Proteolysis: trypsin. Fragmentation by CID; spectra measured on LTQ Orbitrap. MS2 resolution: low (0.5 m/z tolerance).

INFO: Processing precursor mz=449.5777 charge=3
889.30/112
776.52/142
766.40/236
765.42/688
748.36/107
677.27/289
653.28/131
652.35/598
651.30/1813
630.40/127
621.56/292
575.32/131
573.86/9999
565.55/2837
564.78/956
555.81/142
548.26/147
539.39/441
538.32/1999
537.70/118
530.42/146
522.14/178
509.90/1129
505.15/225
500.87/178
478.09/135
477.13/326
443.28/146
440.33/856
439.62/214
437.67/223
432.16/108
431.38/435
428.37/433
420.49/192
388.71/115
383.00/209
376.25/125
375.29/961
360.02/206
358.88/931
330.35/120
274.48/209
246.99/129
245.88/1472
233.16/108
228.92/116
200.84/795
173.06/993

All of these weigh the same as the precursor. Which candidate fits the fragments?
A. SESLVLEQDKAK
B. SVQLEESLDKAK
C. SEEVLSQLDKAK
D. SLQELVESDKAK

Candidate D: SLQELVESDKAK.

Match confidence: 0.99
Ions assigned:
173.06: a2
383.00: y10(3+)
440.33: b4-H2O
509.90: y9(2+)
565.55: b10(2+)
573.86: y10(2+)
621.56: y11-H2O(2+)
677.27: y6